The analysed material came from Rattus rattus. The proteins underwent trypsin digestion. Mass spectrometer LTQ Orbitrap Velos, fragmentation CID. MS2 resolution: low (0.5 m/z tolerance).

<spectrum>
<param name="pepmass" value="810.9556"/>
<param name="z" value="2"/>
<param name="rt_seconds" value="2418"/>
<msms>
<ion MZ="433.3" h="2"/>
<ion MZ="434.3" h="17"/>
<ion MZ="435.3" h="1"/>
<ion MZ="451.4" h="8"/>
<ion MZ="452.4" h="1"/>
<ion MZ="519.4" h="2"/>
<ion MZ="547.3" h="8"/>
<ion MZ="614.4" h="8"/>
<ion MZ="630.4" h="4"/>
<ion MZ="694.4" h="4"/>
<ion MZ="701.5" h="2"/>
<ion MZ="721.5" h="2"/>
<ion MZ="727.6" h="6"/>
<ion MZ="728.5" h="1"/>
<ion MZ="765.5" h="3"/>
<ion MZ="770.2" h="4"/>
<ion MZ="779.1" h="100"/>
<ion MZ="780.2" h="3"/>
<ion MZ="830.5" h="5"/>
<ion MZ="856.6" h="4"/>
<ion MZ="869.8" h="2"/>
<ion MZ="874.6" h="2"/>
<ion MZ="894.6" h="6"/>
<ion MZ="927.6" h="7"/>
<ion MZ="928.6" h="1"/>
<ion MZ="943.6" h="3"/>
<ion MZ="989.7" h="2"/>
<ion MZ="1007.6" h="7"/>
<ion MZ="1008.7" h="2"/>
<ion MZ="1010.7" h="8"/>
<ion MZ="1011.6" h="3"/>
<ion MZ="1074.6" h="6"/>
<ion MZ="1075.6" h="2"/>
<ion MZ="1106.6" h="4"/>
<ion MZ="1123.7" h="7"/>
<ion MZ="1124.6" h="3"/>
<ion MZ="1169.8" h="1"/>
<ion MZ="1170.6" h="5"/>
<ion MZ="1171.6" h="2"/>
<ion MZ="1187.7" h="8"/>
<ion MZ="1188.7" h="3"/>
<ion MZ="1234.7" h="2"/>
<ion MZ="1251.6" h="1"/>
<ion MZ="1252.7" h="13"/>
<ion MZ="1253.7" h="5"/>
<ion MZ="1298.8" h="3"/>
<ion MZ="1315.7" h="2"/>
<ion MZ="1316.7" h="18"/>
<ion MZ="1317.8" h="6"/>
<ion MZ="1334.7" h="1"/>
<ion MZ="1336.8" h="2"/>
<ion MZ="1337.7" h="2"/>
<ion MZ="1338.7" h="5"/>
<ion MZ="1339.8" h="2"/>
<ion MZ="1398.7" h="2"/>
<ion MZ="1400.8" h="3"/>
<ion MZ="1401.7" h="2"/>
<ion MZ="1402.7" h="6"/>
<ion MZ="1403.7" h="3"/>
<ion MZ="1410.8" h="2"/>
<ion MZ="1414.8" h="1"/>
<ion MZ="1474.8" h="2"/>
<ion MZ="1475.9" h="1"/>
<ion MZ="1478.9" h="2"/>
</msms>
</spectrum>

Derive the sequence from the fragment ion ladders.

Taking the precursor at m/z 810.9556 with its charge of 2+, we get a neutral mass of 1619.897 Da.

y series, read from the C-terminus, starting from water plus a proton (19.018):
y1 451.4: +432.4 = K(+304.21)
y2 614.4: +163.0 = Y
y3 727.6: +113.2 = L/I
y4 856.6: +129.0 = E
y5 927.6: +71.0 = A
y6 1074.6: +147.0 = perhaps F, or M(+15.99)
y7 1187.7: +113.1 = L/I
Remainder from the last y ion to MH+: 433.2 = E with the terminal +304.21

With a proton (1.007) as the starting point, the b ladder from the N-terminus reads:
b1 434.3: +433.3 = E with the terminal +304.21
b2 547.3: +113.0 = L/I
b3 694.4: +147.1 = perhaps F, or M(+15.99)
b4 765.5: +71.1 = A
b5 894.6: +129.1 = E
b6 1007.6: +113.0 = L/I
b7 1170.6: +163.0 = Y
Going from the last b ion to the whole peptide (MH+ minus water): 432.3 = K(+304.21)

From these steps alone: (+304.21)-EL<147.1>AELYK(+304.21). L is written for L/I.

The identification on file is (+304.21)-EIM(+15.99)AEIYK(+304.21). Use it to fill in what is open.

Gap 147.1 -> M(+15.99) (147.035)
The whole peptide comes to 1619.905 Da, against 1619.897 measured.

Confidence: near certain, 99%
Labelled peaks:
451.4: y1
614.4: y2
727.6: y3
856.6: y4
927.6: y5
1074.6: y6
1187.7: y7
434.3: b1
547.3: b2
694.4: b3
765.5: b4
894.6: b5
1007.6: b6
1170.6: b7
1169.8: y7-H2O
519.4: a2
435.3: b1 13C
452.4: y1 13C
728.5: y3 13C
928.6: y5 13C
1008.7: b6 13C
1075.6: y6 13C
1171.6: b7 13C
1188.7: y7 13C